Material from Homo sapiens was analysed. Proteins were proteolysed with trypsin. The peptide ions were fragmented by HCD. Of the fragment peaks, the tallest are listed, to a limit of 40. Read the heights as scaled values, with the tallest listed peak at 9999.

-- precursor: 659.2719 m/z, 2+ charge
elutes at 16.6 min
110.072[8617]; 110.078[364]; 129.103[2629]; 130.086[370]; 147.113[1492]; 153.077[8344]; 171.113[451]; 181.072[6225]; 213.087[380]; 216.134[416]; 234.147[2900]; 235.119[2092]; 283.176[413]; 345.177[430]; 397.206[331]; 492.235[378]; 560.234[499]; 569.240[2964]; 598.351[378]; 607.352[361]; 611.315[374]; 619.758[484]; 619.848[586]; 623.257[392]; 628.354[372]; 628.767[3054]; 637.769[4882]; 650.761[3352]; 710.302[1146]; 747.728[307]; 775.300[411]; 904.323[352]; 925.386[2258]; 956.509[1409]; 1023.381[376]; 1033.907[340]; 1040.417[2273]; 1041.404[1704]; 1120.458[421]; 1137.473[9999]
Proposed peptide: (carb)-HPDSQSMEESK, probability 99%
PTMs: carbamylation on the N-terminus
Chemical formula: C51H80N16O23S
Calculated monoisotopic mass: 1316.5303 Da
Precursor mass error: -0.8 ppm
Intensity explained: 74%
From protein: Zinc finger protein 608 (ZNF608, Q9ULD9)
Taxon: Homo sapiens
Residues the ladder does not order: S4-Q5, S6-M7
Peaks accounted for: imm. H = 110.07 | y(1)-H2O = 129.10 | y(1)-NH3 = 130.09 | y(1) = 147.11 | a(1) = 153.08 | b(1) = 181.07 | PD internal = 213.09 | y(2)-H2O = 216.13 | y(2) = 234.15 | y(3)-H2O = 345.18 | y(4) = 492.24 | y(10)-H2O++ = 560.23 | y(10)++ = 569.24 | precursor-NH3++ = 650.76 | y(6) = 710.30 | y(8) = 925.39 | y(9)-NH3 = 1023.38 | y(9) = 1040.42 | y(10)-NH3 = 1120.46 | y(10) = 1137.47